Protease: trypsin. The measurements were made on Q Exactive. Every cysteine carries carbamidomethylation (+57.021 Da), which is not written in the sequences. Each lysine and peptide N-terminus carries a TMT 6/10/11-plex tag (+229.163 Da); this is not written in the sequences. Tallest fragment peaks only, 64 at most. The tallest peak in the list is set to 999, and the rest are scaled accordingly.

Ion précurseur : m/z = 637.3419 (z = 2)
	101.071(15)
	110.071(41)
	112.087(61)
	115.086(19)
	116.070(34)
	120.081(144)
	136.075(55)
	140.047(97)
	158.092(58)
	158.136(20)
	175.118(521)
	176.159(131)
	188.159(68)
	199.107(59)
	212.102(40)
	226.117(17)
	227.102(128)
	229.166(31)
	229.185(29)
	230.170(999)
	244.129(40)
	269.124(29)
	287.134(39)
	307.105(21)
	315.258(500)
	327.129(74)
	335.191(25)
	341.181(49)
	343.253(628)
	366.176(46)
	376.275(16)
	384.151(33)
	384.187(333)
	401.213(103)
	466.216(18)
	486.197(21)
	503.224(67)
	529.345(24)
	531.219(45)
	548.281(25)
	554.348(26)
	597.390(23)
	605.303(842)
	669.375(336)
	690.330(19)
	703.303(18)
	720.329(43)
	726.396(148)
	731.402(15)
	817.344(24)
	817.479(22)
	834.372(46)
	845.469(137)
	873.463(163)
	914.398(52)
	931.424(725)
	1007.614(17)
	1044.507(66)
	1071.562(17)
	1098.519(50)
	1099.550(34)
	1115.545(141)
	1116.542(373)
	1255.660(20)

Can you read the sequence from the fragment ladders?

The neutral mass of the precursor (m/z 637.3419, 2+) is 1272.669 Da.

y ions: C-terminus first, starting mass water plus a proton (19.018):
y1 175.118: +156.100 = R
y3 401.213: +226.095 = a gap that may be E + P (this step gives no order)
y4 548.281: +147.068 = F
y5 605.303: +57.022 = G
y6 720.329: +115.026 = D
y7 834.372: +114.043 = N
y8 931.424: +97.052 = P
MH+ exceeds the last y ion by 342.25, corresponding to L/I with the terminal +229.16

b ions read from the N-terminal end; the starting point is a proton (1.007):
b1 343.253: +342.246 = L/I with the terminal +229.16
b3 554.348: +211.095 = a gap that may be N + P (this step gives no order)
b4 669.375: +115.027 = D
b5 726.396: +57.021 = G
b6 873.463: +147.067 = F
b8 1099.550: +226.087 = a gap that may be E + P (this step gives no order)
From the last b ion to the whole peptide (MH+ - H2O): 156.12 = R

Reading, N- to C-terminus: LPNDGF{226.087}R (unresolved stretches are given as masses). L = Leu or Ile.

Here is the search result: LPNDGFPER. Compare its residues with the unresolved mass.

226.087 Da is PE, whose residues add up to 226.095.
Calculated mass 1272.667 Da; observed 1272.669 Da.

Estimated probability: 99%
Identified fragments: 175.118 [y1 +R], 401.213 [y3 +PE], 548.281 [y4 +F], 605.303 [y5 +G], 720.329 [y6 +D], 834.372 [y7 +N], 931.424 [y8 +P], 466.216 [y8++], 343.253 [b1 +L], 554.348 [b3 +PN], 669.375 [b4 +D], 726.396 [b5 +G], 873.463 [b6 +F], 1099.550 [b8 +PE], 158.092 [y1-NH3], 287.134 [y2-NH3], 384.187 [y3-NH3], 703.303 [y6-NH3], 817.344 [y7-NH3], 914.398 [y8-NH3], 315.258 [a1], 845.469 [a6], 1071.562 [a8], 199.107 [int. PE-CO], 212.102 [int. PN], 227.102 [int. PE], 327.129 [int. PND], 384.151 [int. PNDG], 531.219 [int. PNDGF], 112.087 [immonium R-NH3], 120.081 [immonium F], 230.170 [tag ion]